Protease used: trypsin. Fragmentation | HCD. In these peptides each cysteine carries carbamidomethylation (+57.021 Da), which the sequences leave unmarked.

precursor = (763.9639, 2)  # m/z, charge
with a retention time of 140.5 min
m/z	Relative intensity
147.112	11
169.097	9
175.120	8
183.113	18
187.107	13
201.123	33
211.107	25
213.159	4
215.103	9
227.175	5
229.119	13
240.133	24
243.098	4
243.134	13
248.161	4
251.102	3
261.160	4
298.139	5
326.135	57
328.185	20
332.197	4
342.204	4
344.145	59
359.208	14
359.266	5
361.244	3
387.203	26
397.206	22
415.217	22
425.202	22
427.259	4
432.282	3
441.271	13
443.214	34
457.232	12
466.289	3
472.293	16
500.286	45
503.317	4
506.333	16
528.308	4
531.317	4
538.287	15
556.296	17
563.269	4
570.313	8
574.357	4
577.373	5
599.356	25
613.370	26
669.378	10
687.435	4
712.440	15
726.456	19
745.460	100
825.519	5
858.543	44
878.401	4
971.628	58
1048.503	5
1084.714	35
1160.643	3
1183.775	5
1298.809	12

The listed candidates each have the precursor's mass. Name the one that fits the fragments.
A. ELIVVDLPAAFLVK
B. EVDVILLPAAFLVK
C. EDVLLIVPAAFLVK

Answer: B

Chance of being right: 99%
Fragment assignments: 147.112 y1; 169.097 internal PA; 187.107 internal VD-CO; 201.123 a2; 211.107 b2-H2O; 213.159 internal VI; 215.103 internal VD; 227.175 internal IL; 229.119 b2; 240.133 internal PAA; 261.160 internal FL; 326.135 b3-H2O; 328.185 internal DVI; 332.197 internal AFL; 344.145 b3; 359.266 y3; 387.203 internal PAAF; 415.217 a4; 425.202 b4-H2O; 441.271 internal DVIL; 443.214 b4; 500.286 internal PAAFL; 506.333 y4; 538.287 b5-H2O; 556.296 b5; 577.373 y5; 599.356 internal PAAFLV; 669.378 b6; 745.460 y7; 858.543 y8; 971.628 y9; 1084.714 y10; 1183.775 y11; 1298.809 y12